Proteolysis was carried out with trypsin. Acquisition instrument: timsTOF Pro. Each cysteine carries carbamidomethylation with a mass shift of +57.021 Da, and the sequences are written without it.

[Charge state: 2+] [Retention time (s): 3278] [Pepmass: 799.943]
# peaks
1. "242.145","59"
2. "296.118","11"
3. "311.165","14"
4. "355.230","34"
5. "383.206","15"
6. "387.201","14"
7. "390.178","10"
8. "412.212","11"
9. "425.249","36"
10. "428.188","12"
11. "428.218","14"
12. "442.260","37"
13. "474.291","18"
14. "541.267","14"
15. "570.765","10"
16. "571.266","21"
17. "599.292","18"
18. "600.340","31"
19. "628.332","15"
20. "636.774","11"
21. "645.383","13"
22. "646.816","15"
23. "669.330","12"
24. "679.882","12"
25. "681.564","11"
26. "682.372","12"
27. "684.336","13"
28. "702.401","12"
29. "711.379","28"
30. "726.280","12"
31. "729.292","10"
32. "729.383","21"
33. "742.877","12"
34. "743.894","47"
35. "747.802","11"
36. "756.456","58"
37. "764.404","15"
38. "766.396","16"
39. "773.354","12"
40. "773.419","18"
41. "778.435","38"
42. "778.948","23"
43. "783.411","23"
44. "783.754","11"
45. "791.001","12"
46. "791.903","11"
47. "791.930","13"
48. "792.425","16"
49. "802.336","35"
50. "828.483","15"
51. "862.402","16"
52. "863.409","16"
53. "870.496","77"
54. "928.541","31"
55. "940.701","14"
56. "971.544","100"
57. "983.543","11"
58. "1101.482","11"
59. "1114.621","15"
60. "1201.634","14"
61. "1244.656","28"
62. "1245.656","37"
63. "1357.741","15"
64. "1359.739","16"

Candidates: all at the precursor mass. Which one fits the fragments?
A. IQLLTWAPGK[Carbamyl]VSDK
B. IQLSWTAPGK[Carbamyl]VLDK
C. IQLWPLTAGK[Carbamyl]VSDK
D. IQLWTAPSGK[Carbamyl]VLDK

Answer: B
Match counts for b and y ions: 4 for A, 10 for B, 3 for C and 6 for D.

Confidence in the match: good
Marked peaks: [(474.29, "y4+"), (645.38, "y5+"), (702.40, "y6+"), (870.50, "y8+"), (971.54, "y9+"), (1244.66, "y11+"), (1357.74, "y12+"), (242.15, "b2+"), (355.23, "b3+"), (442.26, "b4+"), (628.33, "b5+"), (729.38, "b6+"), (711.38, "b6-H2O+"), (783.41, "b7-NH3+"), (600.34, "a5+"), (387.20, "LSW internal"), (425.25, "PGK[Carbamyl]V internal"), (1245.66, "y11+ iso1")]